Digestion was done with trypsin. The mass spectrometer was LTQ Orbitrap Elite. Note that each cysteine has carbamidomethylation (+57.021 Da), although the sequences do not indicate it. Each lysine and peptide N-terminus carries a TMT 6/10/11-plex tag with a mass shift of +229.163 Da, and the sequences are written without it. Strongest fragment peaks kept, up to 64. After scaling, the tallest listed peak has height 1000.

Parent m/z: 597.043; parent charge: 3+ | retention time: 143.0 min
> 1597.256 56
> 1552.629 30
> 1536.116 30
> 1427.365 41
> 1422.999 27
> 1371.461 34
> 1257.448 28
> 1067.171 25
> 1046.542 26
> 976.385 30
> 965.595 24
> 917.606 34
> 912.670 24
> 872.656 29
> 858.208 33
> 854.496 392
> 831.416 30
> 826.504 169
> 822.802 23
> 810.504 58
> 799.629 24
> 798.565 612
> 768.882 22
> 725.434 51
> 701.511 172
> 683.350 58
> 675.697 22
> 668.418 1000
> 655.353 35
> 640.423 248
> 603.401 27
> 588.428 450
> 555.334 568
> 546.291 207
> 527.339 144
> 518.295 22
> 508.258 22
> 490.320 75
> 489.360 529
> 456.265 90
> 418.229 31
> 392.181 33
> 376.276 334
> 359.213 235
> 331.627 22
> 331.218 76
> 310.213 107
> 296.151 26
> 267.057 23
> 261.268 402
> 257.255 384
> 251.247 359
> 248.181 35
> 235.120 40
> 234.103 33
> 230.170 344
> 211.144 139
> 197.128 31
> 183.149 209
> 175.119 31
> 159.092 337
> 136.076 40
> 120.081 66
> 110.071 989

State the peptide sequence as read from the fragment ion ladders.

A neutral mass of 1788.107 Da follows from the precursor at m/z 597.043 with charge 3+.

The y ladder begins at 19.018 (water plus a proton) and is read from the C-terminus:
y1 376.276: +357.258 = K(+229.16)
y2 489.360: +113.084 = L/I
y3 588.428: +99.068 = V
y4 701.511: +113.083 = L/I
y5 798.565: +97.054 = P
Difference between MH+ and the last y ion: 990.55 = an unresolved gap

b series, read from the N-terminus, starting from a proton (1.007):
b1 359.213: +358.206 = E with the terminal +229.16
b2 456.265: +97.052 = P
b3 555.334: +99.069 = V
b4 668.418: +113.084 = L/I
b5 854.496: +186.078 = W

Joining the ladders at b 854.496 and y 798.565: 137.06 = H

Result: EPVIWHPIVLK, 1788.107 Da (calculated). Telling L from I takes more than these masses.

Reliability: 0.99
Annotation: 110.07 = Imm-H, 159.09 = Imm-W, 183.15 = PI-CO internal, 197.13 = PV internal, 211.14 = PI internal, 230.17 = whole tag, 235.12 = HP internal, 310.21 = PVI internal, 331.22 = a1, 359.21 = b1, 376.28 = y1, 456.27 = b2, 489.36 = y2, 527.34 = a3, 555.33 = b3, 588.43 = y3, 640.42 = a4, 668.42 = b4, 701.51 = y4, 798.57 = y5, 826.50 = a5, 854.50 = b5